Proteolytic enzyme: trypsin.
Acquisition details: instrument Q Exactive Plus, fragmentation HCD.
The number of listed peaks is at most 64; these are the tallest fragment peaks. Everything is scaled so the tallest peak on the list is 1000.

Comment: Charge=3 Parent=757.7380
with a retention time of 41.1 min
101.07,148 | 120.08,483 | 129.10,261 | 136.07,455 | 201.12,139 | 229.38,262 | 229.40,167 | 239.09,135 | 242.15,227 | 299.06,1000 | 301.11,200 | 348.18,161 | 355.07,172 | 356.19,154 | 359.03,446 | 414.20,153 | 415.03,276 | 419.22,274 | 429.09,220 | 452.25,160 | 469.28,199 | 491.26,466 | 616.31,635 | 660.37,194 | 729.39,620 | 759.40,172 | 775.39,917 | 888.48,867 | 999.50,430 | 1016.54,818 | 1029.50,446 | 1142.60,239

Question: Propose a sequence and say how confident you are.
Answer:
* M[Oxidation]INQLINADLIQLDLQANSK - 99%

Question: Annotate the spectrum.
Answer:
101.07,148 Q immonium | 120.08,483 ? | 129.10,261 y1-H2O+ | 136.07,455 ? | 201.12,139 ? | 229.38,262 ? | 229.40,167 ? | 239.09,135 ? | 242.15,227 int. QL | 299.06,1000 ? | 301.11,200 int. NAD | 348.18,161 y3+ | 355.07,172 ? | 356.19,154 int. INQ | 359.03,446 ? | 414.20,153 int. INAD | 415.03,276 ? | 419.22,274 y4+ | 429.09,220 ? | 452.25,160 ? | 469.28,199 int. INQL | 491.26,466 ? | 616.31,635 b5+ | 660.37,194 y6+ | 729.39,620 b6+ | 759.40,172 ? | 775.39,917 y7+ | 888.48,867 y8+ | 999.50,430 y9-NH3+ | 1016.54,818 y9+ | 1029.50,446 b9+ | 1142.60,239 b10+

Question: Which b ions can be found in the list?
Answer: b5, b6, b9 and b10.

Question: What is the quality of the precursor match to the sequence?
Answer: Error -0.8 ppm vs. calculated m/z 757.7386.

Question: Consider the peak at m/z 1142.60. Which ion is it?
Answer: The peak at m/z 1142.60 is the ion b10+, which here means the first 10 residues (MINQLINADL), charge 1+.

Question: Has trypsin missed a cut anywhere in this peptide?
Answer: None.